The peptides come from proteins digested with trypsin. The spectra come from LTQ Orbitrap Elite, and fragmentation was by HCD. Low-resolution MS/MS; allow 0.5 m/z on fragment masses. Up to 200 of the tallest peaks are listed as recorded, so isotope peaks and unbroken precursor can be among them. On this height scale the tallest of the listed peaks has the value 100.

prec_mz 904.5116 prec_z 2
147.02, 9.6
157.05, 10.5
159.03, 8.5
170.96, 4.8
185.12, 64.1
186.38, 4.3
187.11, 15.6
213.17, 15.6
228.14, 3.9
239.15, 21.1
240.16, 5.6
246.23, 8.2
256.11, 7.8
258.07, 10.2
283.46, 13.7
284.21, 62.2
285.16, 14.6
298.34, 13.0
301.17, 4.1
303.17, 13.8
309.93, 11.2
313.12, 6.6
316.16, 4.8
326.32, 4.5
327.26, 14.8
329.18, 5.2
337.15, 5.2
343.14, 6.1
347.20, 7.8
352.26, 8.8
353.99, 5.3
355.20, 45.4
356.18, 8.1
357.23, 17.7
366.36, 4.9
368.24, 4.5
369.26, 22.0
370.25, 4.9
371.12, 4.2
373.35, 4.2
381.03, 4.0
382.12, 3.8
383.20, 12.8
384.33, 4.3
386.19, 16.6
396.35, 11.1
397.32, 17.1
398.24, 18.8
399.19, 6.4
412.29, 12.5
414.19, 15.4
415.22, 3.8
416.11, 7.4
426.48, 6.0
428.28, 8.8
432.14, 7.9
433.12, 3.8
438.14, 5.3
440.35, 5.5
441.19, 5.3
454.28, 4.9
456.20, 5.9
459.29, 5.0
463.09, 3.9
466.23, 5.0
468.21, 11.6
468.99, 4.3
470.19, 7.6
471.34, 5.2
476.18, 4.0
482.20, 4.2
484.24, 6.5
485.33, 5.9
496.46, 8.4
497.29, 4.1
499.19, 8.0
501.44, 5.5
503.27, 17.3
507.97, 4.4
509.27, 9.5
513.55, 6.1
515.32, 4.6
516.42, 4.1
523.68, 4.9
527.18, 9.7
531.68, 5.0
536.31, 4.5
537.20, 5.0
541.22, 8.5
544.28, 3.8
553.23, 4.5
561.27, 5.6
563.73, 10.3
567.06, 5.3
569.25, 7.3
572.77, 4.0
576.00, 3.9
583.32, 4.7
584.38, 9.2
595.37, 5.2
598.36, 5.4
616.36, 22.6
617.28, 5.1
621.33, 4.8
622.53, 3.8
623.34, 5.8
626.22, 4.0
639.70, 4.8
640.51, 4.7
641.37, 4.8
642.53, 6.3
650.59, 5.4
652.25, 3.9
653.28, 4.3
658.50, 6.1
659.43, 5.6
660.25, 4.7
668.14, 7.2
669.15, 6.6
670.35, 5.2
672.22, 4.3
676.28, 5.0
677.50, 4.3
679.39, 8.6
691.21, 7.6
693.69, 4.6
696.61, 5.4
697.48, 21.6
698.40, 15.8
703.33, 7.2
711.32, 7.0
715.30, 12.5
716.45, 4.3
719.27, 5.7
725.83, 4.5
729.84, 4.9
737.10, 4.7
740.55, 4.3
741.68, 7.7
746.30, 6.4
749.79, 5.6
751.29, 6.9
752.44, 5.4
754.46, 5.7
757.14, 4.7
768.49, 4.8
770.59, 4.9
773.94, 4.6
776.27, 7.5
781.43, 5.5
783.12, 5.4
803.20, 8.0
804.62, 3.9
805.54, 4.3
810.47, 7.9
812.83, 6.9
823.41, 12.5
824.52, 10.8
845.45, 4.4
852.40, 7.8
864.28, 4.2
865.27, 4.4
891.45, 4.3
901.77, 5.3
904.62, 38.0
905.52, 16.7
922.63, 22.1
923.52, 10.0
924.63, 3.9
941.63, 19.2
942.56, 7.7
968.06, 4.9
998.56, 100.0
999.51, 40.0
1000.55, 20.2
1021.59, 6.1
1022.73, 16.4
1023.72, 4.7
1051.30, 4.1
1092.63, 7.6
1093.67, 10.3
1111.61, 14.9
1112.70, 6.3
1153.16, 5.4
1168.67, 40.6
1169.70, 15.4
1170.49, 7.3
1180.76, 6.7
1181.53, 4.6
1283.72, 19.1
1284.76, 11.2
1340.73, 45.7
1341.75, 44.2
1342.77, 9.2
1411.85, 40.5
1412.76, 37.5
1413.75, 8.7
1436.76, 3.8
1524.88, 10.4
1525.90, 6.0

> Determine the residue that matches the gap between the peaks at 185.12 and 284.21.
With a residue mass of 99.07, valine (V) matches the gap of 99.09.

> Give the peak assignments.
147.02 y1
185.12 b2
228.14 y2-H2O
246.23 y2
284.21 b3
303.17 y3
369.26 a4
397.32 b4
440.35 a5
468.21 b5
503.27 y5
598.36 y6-H2O
616.36 y6
617.28 y6 M+1
679.39 b8-H2O
697.48 b8 or y7-H2O
810.47 b9
941.63 y9
942.56 y9 M+1
998.56 y10
999.51 y10 M+1
1093.67 b12 or y11-H2O
1111.61 y11
1112.70 y11 M+1
1168.67 y12
1169.70 y12 M+1
1283.72 y13
1284.76 y13 M+1
1340.73 y14
1341.75 y14 M+1
1411.85 y15
1412.76 y15 M+1
1524.88 y16
1525.90 y16 M+1

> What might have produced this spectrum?
IAVIAGDGIGPEVIAEGVK
Estimated probability: 99%
Other possibilities: none